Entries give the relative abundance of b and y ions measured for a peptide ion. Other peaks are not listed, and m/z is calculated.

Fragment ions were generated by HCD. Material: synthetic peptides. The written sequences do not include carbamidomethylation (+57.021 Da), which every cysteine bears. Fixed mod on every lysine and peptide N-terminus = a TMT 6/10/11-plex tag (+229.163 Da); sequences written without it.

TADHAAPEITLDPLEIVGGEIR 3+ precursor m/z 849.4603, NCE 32
(175.119,0.04) y1+
(288.203,0.07) y2+
(327.674,0.28) b4++
(363.193,0.29) b5++
(398.711,0.42) b6++
(402.255,0.01) b2+
(447.238,0.04) b7++
(474.267,0.03) y4+
(511.759,0.51) b8++
(517.282,0.17) b3+
(531.289,0.16) y5+
(541.814,0.09) y10++
(568.301,0.23) b9++
(618.825,0.18) b10++
(630.357,0.17) y6+
(654.341,0.14) b4+
(675.367,0.04) b11++
(725.378,0.33) b5+
(732.880,0.40) b12++
(743.441,0.17) y7+
(781.407,0.04) b13++
(796.415,0.85) b6+
(837.949,0.01) b14++
(872.484,0.18) y8+
(875.983,0.04) y16++
(902.470,0.05) b15++
(959.012,0.01) b16++
(985.568,0.08) y9+
(1022.510,0.05) b8+
(1082.620,1.00) y10+
(1135.594,0.03) b9+
(1197.647,0.37) y11+
(1236.642,0.01) b10+
(1310.731,0.16) y12+
(1349.726,0.02) b11+
(1411.779,0.21) y13+
(1464.753,0.09) b12+
(1524.863,0.05) y14+
(1653.906,0.01) y15+
(1750.958,0.06) y16+

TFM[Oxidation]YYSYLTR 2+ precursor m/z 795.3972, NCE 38
(175.119,1.00) y1+
(276.167,0.13) y2+
(331.218,0.82) b1+
(389.251,0.09) y3+
(478.286,0.40) b2+
(552.314,0.21) y4+
(625.322,0.17) b3+
(639.346,0.13) y5+
(788.385,0.27) b4+
(802.409,0.18) y6+
(951.448,0.07) b5+
(965.473,0.28) y7+
(1038.480,0.09) b6+

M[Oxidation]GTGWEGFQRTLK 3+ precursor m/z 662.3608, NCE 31
(295.707,0.01) y3++
(373.758,0.04) y4++
(376.276,0.29) y1+
(377.206,0.09) b1+
(434.227,0.02) b2+
(437.787,0.03) y5++
(489.360,0.17) y2+
(511.321,0.01) y6++
(535.275,0.04) b3+
(539.832,1.00) y7++
(590.407,0.29) y3+
(592.296,0.05) b4+
(604.353,0.04) y8++
(697.393,0.04) y9++
(698.337,0.06) b10++
(725.904,0.33) y10++
(776.428,0.08) y11++
(778.376,0.08) b5+
(804.938,0.53) y12++
(907.418,0.26) b6+
(964.440,0.11) b7+
(1111.508,0.06) b8+
(1239.567,0.02) b9+
(1608.870,0.02) y12+
(1609.799,0.02) b12+

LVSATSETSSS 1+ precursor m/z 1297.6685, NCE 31
(193.082,0.01) y2+
(343.254,0.90) b1+
(381.162,0.01) y4+
(442.323,1.00) b2+
(529.355,0.73) b3+
(597.236,0.02) y6+
(600.392,0.71) b4+
(698.284,0.02) y7+
(701.440,0.73) b5+
(788.472,0.38) b6+
(856.353,0.02) y9+
(917.514,0.74) b7+
(955.421,0.03) y10+
(1018.562,0.48) b8+
(1105.594,0.28) b9+
(1192.626,0.19) b10+

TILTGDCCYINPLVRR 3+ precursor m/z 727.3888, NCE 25
(175.119,0.14) y1+
(320.716,0.06) y5++
(331.220,0.07) y2+
(377.738,0.03) y6++
(434.280,0.02) y7++
(444.302,0.05) b2+
(515.811,0.02) y8++
(557.386,0.07) b3+
(595.827,0.03) y9++
(640.425,0.04) y5+
(658.434,0.04) b4+
(675.842,1.00) y10++
(733.356,0.02) y11++
(754.468,0.04) y6+
(812.390,0.04) y13++
(830.482,0.54) b6+
(868.932,0.09) y14++
(925.473,0.11) y15++
(990.513,0.05) b7+
(1003.524,0.18) b15++
(1313.607,0.05) b9+
(1426.691,0.02) b10+
(1540.734,0.03) b11+

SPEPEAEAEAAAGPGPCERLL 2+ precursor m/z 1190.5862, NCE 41
(317.202,1.00) b1+
(401.287,0.23) y3+
(530.330,0.09) y4+
(543.298,0.57) b3+
(769.393,0.24) b5+
(787.413,0.08) y6+
(840.430,0.11) b6+
(844.435,0.05) y7+
(941.487,0.33) y8+
(969.473,0.20) b7+
(998.509,0.28) y9+
(1040.510,0.06) b8+
(1069.546,0.12) y10+
(1140.583,0.17) y11+
(1169.552,0.15) b9+
(1211.620,0.29) y12+
(1240.589,0.08) b10+
(1311.627,0.08) b11+
(1340.663,0.07) y13+
(1411.700,0.20) y14+
(1837.875,0.08) y18+

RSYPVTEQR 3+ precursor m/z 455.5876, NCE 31
(175.119,0.32) y1+
(193.639,0.09) b1++
(237.155,0.19) b2++
(267.138,0.02) y4++
(303.178,0.74) y2+
(318.687,0.17) b3++
(365.198,0.10) y6++
(367.213,0.27) b4++
(386.271,0.03) b1+
(416.748,0.28) b5++
(432.220,0.16) y3+
(467.271,0.30) b6++
(473.303,0.03) b2+
(531.793,1.00) b7++
(533.268,0.92) y4+
(595.822,0.23) b8++
(632.336,0.36) y5+
(636.367,0.07) b3+
(729.389,0.51) y6+
(832.488,0.06) b5+
(892.452,0.15) y7+
(933.536,0.04) b6+
(979.484,0.06) y8+
(1062.578,0.05) b7+

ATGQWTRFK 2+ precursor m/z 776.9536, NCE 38
(301.207,1.00) b1+
(376.276,0.98) y1+
(402.255,0.59) b2+
(459.276,0.15) b3+
(515.785,0.59) b7++
(523.344,0.54) y2+
(587.335,0.58) b4+
(589.319,0.22) b8++
(626.854,0.11) y8++
(679.445,0.15) y3+
(773.414,0.30) b5+
(780.493,0.16) y4+
(874.462,0.27) b6+
(966.572,0.27) y5+
(1030.563,0.18) b7+
(1151.652,0.39) y7+
(1177.632,0.09) b8+
(1252.700,0.68) y8+

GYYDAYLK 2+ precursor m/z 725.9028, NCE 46
(287.192,0.53) b1+
(376.276,0.29) y1+
(450.255,0.32) b2+
(489.360,0.13) y2+
(613.318,0.11) b3+
(652.423,0.05) y3+
(723.460,0.07) y4+
(728.345,1.00) b4+
(799.382,0.17) b5+
(838.487,0.02) y5+
(962.446,0.03) b6+